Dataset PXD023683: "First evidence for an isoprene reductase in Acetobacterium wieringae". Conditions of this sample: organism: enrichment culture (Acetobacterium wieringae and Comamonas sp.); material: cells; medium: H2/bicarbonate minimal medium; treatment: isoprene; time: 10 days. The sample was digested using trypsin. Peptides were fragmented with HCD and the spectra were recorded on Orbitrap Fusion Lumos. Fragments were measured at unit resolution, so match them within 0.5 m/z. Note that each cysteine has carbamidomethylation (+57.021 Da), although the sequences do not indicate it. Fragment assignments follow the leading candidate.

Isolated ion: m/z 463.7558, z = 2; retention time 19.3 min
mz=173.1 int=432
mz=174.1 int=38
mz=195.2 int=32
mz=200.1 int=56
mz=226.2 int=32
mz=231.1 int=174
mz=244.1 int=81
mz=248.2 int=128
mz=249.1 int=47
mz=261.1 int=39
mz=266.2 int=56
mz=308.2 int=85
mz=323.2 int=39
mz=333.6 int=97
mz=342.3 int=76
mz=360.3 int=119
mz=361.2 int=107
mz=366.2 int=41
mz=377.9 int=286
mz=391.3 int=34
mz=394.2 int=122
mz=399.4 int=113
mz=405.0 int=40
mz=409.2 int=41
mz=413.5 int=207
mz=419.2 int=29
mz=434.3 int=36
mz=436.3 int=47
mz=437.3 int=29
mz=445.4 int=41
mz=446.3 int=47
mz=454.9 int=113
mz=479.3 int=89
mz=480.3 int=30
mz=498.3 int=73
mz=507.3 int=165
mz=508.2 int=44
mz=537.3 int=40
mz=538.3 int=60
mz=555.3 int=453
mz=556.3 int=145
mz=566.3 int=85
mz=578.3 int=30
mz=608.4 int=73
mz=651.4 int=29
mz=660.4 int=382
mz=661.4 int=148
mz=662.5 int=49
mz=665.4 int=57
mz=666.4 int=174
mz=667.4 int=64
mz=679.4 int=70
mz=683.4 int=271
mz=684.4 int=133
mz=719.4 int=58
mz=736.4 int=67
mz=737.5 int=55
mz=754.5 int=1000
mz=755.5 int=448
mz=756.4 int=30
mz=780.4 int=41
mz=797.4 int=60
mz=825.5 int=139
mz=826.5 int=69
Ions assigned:
248.2  y2 +TK
361.2  y3 +I
498.3  y4 +H
555.3  y5 +G
683.4  y6 +Q
342.3  y6++
754.5  y7 +A
377.9  y7++
825.5  y8 +A
413.5  y8++
173.1  b2 +TA
244.1  b3 +A
566.3  b6 +QGH
679.4  b7 +I
780.4  b8 +T
231.1  y2-NH3
537.3  y5-H2O
665.4  y6-H2O
666.4  y6-NH3
736.4  y7-H2O
226.2  b3-H2O
651.4  a7
454.9  precursor-H2O++
556.3  y5 M+1
667.4  y6-NH3 M+1
684.4  y6 M+1
755.5  y7 M+1
826.5  y8 M+1
Putative IDs:
  TAAQGHITK - 0.99
Modified residues: none | Elemental formula: C39H67N13O13 | Precursor mass error: -1.2 ppm | Share of listed intensity explained: 67% | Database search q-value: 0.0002 | Observed mass: 925.497 Da